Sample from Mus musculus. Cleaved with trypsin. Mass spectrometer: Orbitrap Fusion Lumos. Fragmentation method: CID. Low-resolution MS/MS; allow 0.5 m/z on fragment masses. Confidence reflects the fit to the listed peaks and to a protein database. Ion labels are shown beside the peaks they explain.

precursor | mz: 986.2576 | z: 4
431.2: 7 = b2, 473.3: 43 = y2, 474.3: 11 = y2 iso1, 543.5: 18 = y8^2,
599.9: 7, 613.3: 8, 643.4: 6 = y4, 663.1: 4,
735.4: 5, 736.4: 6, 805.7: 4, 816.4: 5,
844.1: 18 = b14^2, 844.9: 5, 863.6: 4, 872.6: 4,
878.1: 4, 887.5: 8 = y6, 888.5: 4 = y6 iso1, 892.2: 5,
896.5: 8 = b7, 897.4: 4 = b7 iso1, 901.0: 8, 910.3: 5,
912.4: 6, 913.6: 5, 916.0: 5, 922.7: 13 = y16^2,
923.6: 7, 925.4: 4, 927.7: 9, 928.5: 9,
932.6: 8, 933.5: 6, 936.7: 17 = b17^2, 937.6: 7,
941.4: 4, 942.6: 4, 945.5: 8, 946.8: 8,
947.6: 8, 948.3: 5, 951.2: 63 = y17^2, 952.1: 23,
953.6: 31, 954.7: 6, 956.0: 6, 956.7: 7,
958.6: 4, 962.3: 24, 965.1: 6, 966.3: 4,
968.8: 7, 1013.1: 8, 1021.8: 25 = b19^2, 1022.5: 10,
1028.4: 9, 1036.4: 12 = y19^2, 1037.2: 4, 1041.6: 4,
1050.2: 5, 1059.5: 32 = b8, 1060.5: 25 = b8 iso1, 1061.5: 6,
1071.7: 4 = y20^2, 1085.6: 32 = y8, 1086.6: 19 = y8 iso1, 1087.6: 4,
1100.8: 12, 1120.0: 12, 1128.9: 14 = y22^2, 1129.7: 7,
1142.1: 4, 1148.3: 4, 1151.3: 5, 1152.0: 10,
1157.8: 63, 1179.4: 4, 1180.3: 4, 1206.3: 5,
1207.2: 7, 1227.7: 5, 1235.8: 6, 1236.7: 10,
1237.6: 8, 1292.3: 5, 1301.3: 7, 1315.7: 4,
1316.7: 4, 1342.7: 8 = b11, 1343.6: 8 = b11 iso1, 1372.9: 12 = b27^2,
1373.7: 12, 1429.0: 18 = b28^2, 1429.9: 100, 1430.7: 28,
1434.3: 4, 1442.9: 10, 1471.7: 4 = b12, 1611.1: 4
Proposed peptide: [+229.1629]-NSPPPSSYPSVENTGGAVAGPHPGGSLLPTDEGLPK[+229.1629], probability 99%
Modified residues: a TMT 6/10/11-plex tag on the N-terminus and a TMT 6/10/11-plex tag on K36 | Molecular formula: C168[13C]8H275N43[15N]2O57 | Monoisotopic mass: 3941.0213 Da | Bond coverage: 15 of 35 | Source protein: NADH dehydrogenase (Ubiquinone) flavoprotein 3 (Ndufv3, Q91WP8) | Residues: 79-114 | Species: Mus musculus | Neutral mass: 3941.001 Da